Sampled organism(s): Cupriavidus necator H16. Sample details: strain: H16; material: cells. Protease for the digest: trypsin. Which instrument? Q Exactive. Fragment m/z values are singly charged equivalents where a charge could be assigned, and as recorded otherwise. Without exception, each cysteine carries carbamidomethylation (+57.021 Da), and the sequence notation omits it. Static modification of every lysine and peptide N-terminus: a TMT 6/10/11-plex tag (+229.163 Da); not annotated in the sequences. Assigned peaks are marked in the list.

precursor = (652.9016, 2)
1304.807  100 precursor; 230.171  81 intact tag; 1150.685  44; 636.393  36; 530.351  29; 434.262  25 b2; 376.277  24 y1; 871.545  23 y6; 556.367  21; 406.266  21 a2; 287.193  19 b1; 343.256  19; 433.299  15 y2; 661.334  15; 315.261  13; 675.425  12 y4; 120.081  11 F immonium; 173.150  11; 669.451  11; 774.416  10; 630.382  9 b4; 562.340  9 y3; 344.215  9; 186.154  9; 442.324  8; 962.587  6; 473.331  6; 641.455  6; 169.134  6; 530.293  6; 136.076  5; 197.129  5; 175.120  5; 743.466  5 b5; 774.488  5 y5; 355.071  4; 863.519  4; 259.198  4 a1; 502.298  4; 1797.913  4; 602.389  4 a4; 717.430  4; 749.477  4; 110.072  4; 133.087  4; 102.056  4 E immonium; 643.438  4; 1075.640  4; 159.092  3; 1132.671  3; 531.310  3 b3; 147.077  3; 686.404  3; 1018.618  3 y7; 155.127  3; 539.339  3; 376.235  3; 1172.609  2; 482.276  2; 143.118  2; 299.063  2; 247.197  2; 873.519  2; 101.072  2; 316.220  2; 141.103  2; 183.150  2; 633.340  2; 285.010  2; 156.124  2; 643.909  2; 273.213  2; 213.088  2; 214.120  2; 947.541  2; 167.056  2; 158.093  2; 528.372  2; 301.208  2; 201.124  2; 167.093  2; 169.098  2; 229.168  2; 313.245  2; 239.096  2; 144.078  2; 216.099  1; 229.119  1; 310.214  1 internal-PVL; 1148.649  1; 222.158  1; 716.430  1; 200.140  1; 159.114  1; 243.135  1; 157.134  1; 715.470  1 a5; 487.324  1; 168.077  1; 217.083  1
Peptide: GFPVLEGK, probability 99%
Modifications: only the fixed ones; Chemical formula: C56[13C]8H103N11[15N]2O15; Monoisotopic mass: 1303.7906 Da; Mass error: -1.5 ppm; Explained intensity: 48%; Bond coverage: 7 of 7; Source protein: Inosine-5'-monophosphate dehydrogenase (guaB, Q0KA41); Organism: Cupriavidus necator; Observed mass: 1303.789 Da; Order not fixed by the main ion series: none